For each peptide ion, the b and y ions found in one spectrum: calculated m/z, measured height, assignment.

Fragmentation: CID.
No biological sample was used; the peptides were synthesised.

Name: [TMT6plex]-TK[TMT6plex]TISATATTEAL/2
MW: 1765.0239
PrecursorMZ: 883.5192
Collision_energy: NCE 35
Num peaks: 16
530.842 125 b6++
534.277 31 y5
581.366 624 b7++
616.884 999 b8++
688.476 187 b2
706.362 31 y7
717.932 156 b10++
718.414 843 y12++
789.523 62 b3
902.608 187 b4
989.640 125 b5
1060.677 125 b6
1161.724 156 b7
1232.761 125 b8
1333.809 31 b9
1435.821 62 y12

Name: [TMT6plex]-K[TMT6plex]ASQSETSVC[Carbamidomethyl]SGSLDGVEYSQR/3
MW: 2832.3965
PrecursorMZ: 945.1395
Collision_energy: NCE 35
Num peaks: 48
329.736 18 b2++
390.210 54 y3
437.282 36 b4++
480.798 73 b5++
533.762 54 y9++
545.319 182 b6++
553.273 218 y4
587.428 145 b1
595.843 291 b7++
639.359 545 b8++
658.465 145 b2
682.315 309 y5
688.893 418 b9++
729.320 73 y13++
745.497 36 b3
768.908 418 b10++
778.854 54 y14++
781.384 73 y6
812.424 254 b11++
822.370 73 y15++
838.405 926 y7
840.935 254 b12++
872.894 109 y16++
873.556 145 b4
884.451 381 b13++
953.432 218 y8
960.588 36 b5
980.931 36 y18++
998.507 999 b15++
1027.017 127 b16++
1066.516 200 y9
1076.551 182 b17++
1088.477 36 y20++
1089.630 91 b6
1141.073 363 b18++
1153.548 164 y10
1190.678 91 b7
1210.570 327 y11
1222.604 109 b19++
1266.120 18 b20++
1277.710 73 b8
1297.602 309 y12
1330.150 73 b21++
1376.779 145 b9
1457.633 345 y13
1556.701 73 y14
1643.733 36 y15
1744.781 36 y16

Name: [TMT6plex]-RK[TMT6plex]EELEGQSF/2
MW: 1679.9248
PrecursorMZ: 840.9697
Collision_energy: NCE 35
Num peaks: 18
381.177 10 y3
386.271 40 b1
557.853 170 b5++
567.241 10 y5
622.374 999 b6++
650.885 220 b7++
680.325 40 y6
714.914 519 b8++
743.529 60 b2
758.430 280 b9++
809.368 60 y7
872.572 120 b3
1001.614 100 b4
1114.698 40 b5
1243.741 50 b6
1295.668 50 y9
1300.763 40 b7
1428.821 20 b8

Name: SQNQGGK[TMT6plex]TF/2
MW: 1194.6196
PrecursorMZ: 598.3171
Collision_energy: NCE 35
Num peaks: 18
216.098 190 b2
267.134 80 y2
330.141 80 b3
369.721 10 y5++
433.750 50 y6++
458.199 260 b4
465.254 190 b7++
490.772 829 y7++
515.221 120 b5
515.778 310 b8++
554.801 130 y8++
572.242 100 b6
624.392 110 y3
681.413 230 y4
738.435 999 y5
866.493 240 y6
929.500 110 b7
980.536 340 y7

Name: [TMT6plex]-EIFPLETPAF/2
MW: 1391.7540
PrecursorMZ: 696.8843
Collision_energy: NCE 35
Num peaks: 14
237.123 20 y2
334.176 619 y3
359.213 20 b1
435.224 370 y4
472.297 40 b2
564.266 70 y5
619.365 240 b3
677.350 20 y6
774.403 160 y7
829.502 90 b5
921.472 20 y8
958.545 450 b6
1059.592 999 b7
1227.682 10 b9

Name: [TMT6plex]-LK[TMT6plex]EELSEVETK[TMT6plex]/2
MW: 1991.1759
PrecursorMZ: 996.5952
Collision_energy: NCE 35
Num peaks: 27
343.254 80 b1
376.276 320 y1
477.323 849 y2
536.344 20 b5++
579.860 20 b6++
606.366 470 y3
644.382 180 b7++
693.916 100 b8++
700.512 350 b2
705.434 569 y4
758.437 170 b9++
808.961 110 b10++
825.472 539 y10++
829.555 519 b3
834.477 190 y5
921.509 490 y6
958.597 589 b4
1034.593 480 y7
1071.681 420 b5
1158.714 200 b6
1163.636 450 y8
1287.756 719 b7
1292.678 440 y9
1386.824 529 b8
1515.867 999 b9
1616.915 250 b10
1649.936 270 y10

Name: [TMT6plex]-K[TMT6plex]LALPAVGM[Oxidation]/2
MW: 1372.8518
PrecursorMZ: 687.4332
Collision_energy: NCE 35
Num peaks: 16
223.075 38 y2
322.143 57 y3
442.820 226 b4++
490.233 358 y5
491.347 57 b5++
526.865 584 b6++
576.399 999 b7++
587.428 57 b1
603.317 75 y6
604.910 471 b8++
700.512 38 b2
771.549 151 b3
884.633 716 b4
1052.723 113 b6
1151.792 94 b7
1208.813 38 b8

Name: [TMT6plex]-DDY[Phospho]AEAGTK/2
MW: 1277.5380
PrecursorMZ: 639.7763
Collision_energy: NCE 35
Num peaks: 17
248.160 90 y2
305.182 80 y3
345.197 60 b1
376.219 999 y4
410.168 20 y7++
460.224 150 b2
467.681 20 y8++
505.262 30 y5
576.299 120 y6
703.254 60 b3
774.291 90 b4
819.328 90 y7
903.333 509 b5
934.355 40 y8
974.371 230 b6
1031.392 150 b7
1132.440 30 b8

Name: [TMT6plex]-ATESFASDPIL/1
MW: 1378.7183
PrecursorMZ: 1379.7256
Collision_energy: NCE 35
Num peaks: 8
531.298 40 b3
618.330 40 b4
765.398 70 b5
836.435 100 b6
923.467 70 b7
1038.494 999 b8
1135.547 30 b9
1248.631 150 b10

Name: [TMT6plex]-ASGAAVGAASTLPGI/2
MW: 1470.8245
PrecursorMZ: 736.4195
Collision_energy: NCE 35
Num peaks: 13
286.176 521 y3
399.260 64 y4
516.298 11 b4
587.335 64 b5
658.377 32 y7
686.403 74 b6
786.436 42 y9
814.462 42 b8
885.499 85 b9
956.541 11 y11
972.531 21 b10
1073.579 74 b11
1186.663 999 b12

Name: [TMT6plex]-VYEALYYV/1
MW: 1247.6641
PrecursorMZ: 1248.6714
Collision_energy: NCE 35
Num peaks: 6
492.302 50 b2
621.345 220 b3
692.382 370 b4
805.466 739 b5
968.529 999 b6
1131.592 619 b7

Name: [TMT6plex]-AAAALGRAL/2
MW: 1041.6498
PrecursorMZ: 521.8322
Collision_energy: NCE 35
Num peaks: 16
203.139 40 y2
300.695 10 y6++
301.207 170 b1
359.240 20 y3
372.244 150 b2
416.262 60 y4
420.766 999 b7++
443.282 180 b3
456.285 170 b8++
514.319 320 b4
529.346 50 y5
600.383 130 y6
627.403 310 b5
671.420 170 y7
684.424 130 b6
742.457 290 y8

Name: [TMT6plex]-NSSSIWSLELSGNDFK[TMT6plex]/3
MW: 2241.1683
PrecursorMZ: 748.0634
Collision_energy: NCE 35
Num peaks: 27
344.213 38 b1
376.276 999 y1
448.737 26 y6++
505.279 77 y7++
518.277 154 b3
523.344 551 y2
569.801 77 y8++
605.309 77 b4
626.343 51 y9++
638.371 269 y3
669.859 154 y10++
718.393 641 b5
762.898 64 y11++
809.435 679 y5
819.440 103 y12++
862.956 51 y13++
896.468 436 y6
904.473 307 b6
906.472 90 y14++
949.989 13 y15++
991.505 141 b7
1009.552 128 y7
1104.589 192 b8
1138.594 77 y8
1233.631 141 b9
1338.710 115 y10
1346.715 103 b10